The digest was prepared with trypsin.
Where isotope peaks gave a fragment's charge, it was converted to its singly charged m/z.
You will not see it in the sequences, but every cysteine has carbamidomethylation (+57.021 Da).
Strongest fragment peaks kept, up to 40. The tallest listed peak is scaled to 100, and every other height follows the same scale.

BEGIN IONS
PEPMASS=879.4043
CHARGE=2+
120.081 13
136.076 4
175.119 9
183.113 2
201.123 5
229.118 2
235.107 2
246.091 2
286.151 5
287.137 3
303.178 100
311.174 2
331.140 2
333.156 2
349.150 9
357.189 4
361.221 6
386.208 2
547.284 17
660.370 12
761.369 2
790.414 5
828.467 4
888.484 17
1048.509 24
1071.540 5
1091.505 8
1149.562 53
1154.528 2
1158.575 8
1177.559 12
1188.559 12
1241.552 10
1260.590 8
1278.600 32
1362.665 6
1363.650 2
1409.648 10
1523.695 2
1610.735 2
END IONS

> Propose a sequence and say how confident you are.
FSNMETCVEIGESVR
Reliability: 0.90
Close rivals: none found

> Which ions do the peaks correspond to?
120.081 [immonium F], 175.119 [y1], 201.123 [int. VE-CO], 229.118 [int. VE], 235.107 [b2], 246.091 [int. NM], 331.140 [b3-H2O], 349.150 [b3], 361.221 [y3], 386.208 [y7-H2O++], 547.284 [y5], 660.370 [y6], 888.484 [y8], 1048.509 [y9], 1149.562 [y10], 1260.590 [y11-H2O], 1278.600 [y11], 1409.648 [y12], 1523.695 [y13], 1610.735 [y14]

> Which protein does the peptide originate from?
Ribose-phosphate pyrophosphokinase 2 (LOC118273982, A0A9R0DBK7, Spodoptera frugiperda), residues 59 to 73 (other genes whose proteins hold it: 2).

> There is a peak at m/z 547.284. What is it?
The signal at m/z 547.284 corresponds to y5, namely the last 5 residues (GESVR), charge 1+.